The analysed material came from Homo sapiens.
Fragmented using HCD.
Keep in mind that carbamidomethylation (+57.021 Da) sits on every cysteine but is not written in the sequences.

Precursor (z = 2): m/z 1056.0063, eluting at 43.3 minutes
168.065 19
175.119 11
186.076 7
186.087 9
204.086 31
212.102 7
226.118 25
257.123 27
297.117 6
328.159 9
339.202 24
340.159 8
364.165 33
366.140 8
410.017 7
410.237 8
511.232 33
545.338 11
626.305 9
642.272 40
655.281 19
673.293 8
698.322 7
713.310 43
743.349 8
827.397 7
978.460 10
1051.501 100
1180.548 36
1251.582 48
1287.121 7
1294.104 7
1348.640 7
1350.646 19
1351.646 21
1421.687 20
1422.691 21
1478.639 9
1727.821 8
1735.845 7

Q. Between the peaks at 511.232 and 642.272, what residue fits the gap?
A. The match is methionine (M): gap 131.040, residue mass 131.040.

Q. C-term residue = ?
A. Lysine [K].

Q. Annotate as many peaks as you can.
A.
364.165 → y3
511.232 → y4
642.272 → y5
713.310 → y6
1051.501 → y9
1180.548 → y10
1251.582 → y11
1350.646 → y12
1421.687 → y13
257.123 → b3
328.159 → b4
673.293 → b8-17
743.349 → b9-18
186.087 → internal AN
226.118 → internal PQ
339.202 → internal PQI
410.237 → internal PQIA
1351.646 → y12 M+1
1422.691 → y13 M+1

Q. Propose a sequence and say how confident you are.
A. AANAGTGFAVAEPQIAMFCGK, 99%

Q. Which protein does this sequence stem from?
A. Amyloid beta precursor like protein 2 (APLP2, Q06481), residues 38 to 58.